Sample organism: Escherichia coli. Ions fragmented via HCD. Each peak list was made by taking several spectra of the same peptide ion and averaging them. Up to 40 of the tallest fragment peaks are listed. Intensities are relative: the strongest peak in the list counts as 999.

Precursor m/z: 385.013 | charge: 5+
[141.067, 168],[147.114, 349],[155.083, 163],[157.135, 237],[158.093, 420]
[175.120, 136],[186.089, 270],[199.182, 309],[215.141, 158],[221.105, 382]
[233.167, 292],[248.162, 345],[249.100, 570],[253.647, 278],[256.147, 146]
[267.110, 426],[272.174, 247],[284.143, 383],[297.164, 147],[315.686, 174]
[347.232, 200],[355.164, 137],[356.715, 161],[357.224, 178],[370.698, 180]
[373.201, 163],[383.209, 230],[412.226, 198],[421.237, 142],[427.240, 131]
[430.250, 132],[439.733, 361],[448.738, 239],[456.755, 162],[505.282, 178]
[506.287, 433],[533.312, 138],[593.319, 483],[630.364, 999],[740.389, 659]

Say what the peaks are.
147.114	y1
248.162	y2
347.232	y3
533.312	y4
630.364	y5
315.686	y5(2+)
448.738	y7(2+)
505.282	y8(2+)
430.250	b4
356.715	b7(2+)
421.237	b8(2+)
456.755	b9(2+)
439.733	y7-H2O(2+)
355.164	PGEA internal
383.209	PWV internal
412.226	KPGE internal

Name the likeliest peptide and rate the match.
KLGMKPGEAIEHPWVTK, very high, 99%

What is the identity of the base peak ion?
m/z 630.364 is y5: the last 5 residues (PWVTK), charge 1+.

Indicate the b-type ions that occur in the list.
b4, b7, b8 and b9.